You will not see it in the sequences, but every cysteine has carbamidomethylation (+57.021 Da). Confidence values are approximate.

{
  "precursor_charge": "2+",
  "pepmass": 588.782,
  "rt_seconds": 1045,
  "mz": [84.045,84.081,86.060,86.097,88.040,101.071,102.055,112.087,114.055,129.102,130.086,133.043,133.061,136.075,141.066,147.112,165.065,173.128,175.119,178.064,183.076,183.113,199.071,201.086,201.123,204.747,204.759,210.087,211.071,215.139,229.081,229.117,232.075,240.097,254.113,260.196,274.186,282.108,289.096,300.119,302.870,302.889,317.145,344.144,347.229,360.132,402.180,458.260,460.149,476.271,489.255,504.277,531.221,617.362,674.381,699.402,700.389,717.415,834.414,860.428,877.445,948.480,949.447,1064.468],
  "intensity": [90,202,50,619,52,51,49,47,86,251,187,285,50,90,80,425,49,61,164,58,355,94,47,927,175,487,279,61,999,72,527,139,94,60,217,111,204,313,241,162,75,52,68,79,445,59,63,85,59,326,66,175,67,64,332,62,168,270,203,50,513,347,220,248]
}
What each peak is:
b2-H2O 211.071
a2 201.086
imm L/I 86.097
b2 229.081
y7 877.445
y3 347.229
y1 147.112
y8 948.480
y4 476.271
b3-H2O 282.108
imm C(cam) 133.043
y6 717.415
y1-H2O 129.102
internal CQ 289.096
imm K-NH3 84.081
y1-NH3 130.086
internal SL 201.123
y6-NH3 700.389
b3 300.119
y2 260.196
internal SL-H2O 183.113
internal AC 232.075
imm E-H2O 84.045
a1 114.055
y4-H2O 458.260
internal CQLE 531.221
internal CQL 402.180
y6-H2O 699.402
internal SL-CO 173.128
internal ACQ 360.132
b4 460.149
imm D 88.040
imm Q 101.071
imm E 102.055
Peptide matches:
  [Delta:H(2)C(2)]-DSACQLESLK - highly likely
Matched intensity: 67%
Organism: Mus musculus

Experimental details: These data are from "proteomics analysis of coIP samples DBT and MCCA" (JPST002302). Biological source: Mus musculus. Sample details: genotype: wild type; treatment: IgG control pull-down. For digestion, trypsin was used. MS/MS on Q Exactive, fragmentation by HCD.